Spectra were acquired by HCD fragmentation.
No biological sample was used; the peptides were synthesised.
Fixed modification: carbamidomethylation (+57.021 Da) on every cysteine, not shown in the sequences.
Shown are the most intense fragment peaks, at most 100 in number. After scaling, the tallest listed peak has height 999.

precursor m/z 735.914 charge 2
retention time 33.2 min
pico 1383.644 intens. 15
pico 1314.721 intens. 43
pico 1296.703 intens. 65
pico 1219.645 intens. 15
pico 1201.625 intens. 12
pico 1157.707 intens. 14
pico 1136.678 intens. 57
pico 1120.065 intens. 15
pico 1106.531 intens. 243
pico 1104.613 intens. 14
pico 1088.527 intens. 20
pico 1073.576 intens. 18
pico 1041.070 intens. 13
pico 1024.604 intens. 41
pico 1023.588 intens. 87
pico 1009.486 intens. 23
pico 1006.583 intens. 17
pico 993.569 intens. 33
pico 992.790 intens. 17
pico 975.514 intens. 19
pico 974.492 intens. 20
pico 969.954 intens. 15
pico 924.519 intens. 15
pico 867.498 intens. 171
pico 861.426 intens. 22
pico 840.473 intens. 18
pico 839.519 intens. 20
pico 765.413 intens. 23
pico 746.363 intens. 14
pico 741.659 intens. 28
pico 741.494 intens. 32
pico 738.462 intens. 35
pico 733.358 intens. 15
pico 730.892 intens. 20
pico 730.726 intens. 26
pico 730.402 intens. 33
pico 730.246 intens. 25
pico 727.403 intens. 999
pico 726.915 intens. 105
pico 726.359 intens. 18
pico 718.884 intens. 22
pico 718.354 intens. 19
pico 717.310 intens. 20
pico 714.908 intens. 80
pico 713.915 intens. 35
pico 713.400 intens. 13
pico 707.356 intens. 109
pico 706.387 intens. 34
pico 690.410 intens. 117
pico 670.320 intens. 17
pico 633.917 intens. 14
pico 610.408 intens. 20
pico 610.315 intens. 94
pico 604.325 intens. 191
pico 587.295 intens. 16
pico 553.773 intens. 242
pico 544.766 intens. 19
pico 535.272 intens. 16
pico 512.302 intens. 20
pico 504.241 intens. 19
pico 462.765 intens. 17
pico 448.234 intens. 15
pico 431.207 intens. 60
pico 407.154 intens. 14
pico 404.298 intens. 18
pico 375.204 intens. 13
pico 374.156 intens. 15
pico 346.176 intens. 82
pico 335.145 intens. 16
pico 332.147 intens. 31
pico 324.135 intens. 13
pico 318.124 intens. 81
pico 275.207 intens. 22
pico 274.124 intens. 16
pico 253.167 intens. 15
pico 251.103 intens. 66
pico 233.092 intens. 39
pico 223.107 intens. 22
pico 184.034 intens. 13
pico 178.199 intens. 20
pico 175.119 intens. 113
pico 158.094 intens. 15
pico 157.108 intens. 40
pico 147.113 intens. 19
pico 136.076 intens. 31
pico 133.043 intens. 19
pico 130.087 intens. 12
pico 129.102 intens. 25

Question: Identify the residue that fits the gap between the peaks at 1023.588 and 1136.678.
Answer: The interval measures 113.090 and matches leucine or isoleucine (L/I), residue mass 113.084.

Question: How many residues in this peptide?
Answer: It contains 12 residues.

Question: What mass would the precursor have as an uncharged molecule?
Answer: 1469.813 Da [(m/z − 1.00728) × 2].

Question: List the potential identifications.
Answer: RLQVLQEGVLCR - 99%

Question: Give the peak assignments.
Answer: 175.119: y1 | 335.145: y2 | 448.234: y3 | 604.325: y5 | 733.358: y6 | 861.426: y7 | 974.492: y8 | 1073.576: y9 | 1201.625: y10 | 1314.721: y11 | 610.408: b5 | 738.462: b6 | 867.498: b7 | 924.519: b8 | 462.765: b8^2 | 1023.588: b9 | 512.302: b9^2 | 1136.678: b10 | 1296.703: b11 | 157.108: y1-18 | 158.094: y1-17 | 318.124: y2-17 | 431.207: y3-17 | 587.295: y5-17 | 253.167: b2-17 | 1006.583: b9-17 | 726.915: precursor-18^2 | 727.403: precursor-17^2 | 274.124: int. LC | 133.043: imm C(cam)

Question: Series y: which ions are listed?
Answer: y1, y2, y3, y5, y6, y7, y8, y9, y10 and y11.